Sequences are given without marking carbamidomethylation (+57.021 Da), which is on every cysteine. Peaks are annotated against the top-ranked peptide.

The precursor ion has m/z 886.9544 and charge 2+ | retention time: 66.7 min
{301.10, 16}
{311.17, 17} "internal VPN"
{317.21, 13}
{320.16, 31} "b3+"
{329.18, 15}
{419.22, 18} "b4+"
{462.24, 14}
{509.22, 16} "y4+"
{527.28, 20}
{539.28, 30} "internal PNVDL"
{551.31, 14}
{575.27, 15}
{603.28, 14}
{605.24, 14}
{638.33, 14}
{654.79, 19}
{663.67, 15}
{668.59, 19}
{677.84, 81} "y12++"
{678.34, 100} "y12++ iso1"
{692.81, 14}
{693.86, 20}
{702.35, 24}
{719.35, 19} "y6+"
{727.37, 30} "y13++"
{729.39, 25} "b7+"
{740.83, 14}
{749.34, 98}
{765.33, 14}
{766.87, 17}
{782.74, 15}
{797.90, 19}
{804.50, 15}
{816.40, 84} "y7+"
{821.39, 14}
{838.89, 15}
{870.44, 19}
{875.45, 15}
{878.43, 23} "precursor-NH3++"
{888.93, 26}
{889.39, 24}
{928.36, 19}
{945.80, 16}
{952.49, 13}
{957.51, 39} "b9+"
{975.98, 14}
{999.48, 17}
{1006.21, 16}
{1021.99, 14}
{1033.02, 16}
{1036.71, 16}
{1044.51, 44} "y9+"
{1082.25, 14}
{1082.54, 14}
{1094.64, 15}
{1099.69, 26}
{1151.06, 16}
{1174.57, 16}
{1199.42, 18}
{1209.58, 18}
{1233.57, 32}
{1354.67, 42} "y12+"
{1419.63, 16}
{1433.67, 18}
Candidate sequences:
- GYVVPNVDLPPLCSSR, probability 90%
Chemical formula: C78H125N21O24S; Calculated monoisotopic mass: 1771.8927 Da; Error: +0.9 ppm; Protein: Exosome complex component RRP43 (EXOSC8, Q96B26); Neutral mass: 1771.894 Da

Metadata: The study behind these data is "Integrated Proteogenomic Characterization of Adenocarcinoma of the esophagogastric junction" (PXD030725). The sample comes from Homo sapiens. Conditions of this sample: material: esophagogastric junction tissue. The peptides come from proteins digested with trypsin. Acquired on autoflex.